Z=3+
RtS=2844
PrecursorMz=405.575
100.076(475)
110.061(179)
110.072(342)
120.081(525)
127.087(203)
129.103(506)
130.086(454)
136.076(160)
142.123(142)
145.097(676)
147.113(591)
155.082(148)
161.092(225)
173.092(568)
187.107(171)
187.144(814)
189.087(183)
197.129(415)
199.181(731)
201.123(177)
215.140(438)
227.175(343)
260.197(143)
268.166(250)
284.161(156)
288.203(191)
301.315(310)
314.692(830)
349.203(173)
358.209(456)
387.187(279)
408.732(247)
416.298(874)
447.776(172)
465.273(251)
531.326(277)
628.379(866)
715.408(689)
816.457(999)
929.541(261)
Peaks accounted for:
y1+ +K: 147.113
y3+ +LR: 416.298
y4+ +D: 531.326
y5+ +P: 628.379
y5++: 314.692
y6+ +S: 715.408
y6++: 358.209
y7+ +T: 816.457
y7++: 408.732
y8+ +L: 929.541
y8++: 465.273
b2+ +AT: 173.092
y1-H2O+: 129.103
y1-NH3+: 130.086
y6-H2O++: 349.203
b2-H2O+: 155.082
b3-H2O+: 268.166
a2+: 145.097
internal TS-CO: 161.092
internal TI-CO: 187.144
internal TS: 189.087
internal TI-H2O: 197.129
internal IL-CO: 199.181
internal TI: 215.140
internal IL: 227.175
Likeliest peptide: ATILTSPDLRK [secure, 99%]
PTMs: none
Molecular formula: C53H95N15O17
Theoretical neutral mass: 1213.7030 Da
Backbone bonds with an ion: 8 of 10
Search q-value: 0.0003
Observed mass: 1213.703 Da
Specificity: one end was not made by the enzyme
Order not fixed by the main ion series: A1-T2, L9-R10

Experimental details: Species of origin: Mus musculus. Recorded for this sample: strain: C57BL/10J; extract: SDS lysate, MED FASP LysC and trypsin digest. The peptides result from digestion with trypsin. The instrument in this experiment was Q Exactive HF; ions were fragmented by HCD.